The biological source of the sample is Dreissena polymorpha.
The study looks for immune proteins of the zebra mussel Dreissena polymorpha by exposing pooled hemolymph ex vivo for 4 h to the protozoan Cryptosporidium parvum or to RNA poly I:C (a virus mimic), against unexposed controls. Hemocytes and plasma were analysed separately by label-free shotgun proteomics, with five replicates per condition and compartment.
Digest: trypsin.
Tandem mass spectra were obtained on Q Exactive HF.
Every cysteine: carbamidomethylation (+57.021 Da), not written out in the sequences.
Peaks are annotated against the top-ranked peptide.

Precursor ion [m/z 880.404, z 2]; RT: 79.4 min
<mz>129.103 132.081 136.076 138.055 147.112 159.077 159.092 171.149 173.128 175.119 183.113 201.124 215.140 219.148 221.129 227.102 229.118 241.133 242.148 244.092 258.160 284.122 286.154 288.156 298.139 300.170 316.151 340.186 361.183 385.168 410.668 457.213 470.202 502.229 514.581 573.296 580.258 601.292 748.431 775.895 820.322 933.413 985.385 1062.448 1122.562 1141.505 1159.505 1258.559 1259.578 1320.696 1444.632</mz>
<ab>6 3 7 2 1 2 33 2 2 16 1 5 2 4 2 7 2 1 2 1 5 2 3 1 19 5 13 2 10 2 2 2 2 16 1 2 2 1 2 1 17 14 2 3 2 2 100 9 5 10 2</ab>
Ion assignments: immonium W 159.092, internal SI-CO 173.128, y1 175.119, internal SI-H2O 183.113, internal SI 201.124, internal PE 227.102, internal WV-CO 258.160, internal WV 286.154, a3 288.156, b3-H2O 298.139, internal IW 300.170, b3 316.151, internal PEL 340.186, y3 361.183, y7++ 410.668, b4 502.229, y10++ 580.258, b5 601.292, y7 820.322, y8 933.413, y9 1062.448, y10-H2O 1141.505, y10 1159.505, y11 1258.559, y12 1444.632
Leading candidate: DSIWVPELPSCDADR [confident, 99%]
Modified residues: only the fixed ones; Formula: C75H114N20O27S; Cleavages seen: 8 of 14; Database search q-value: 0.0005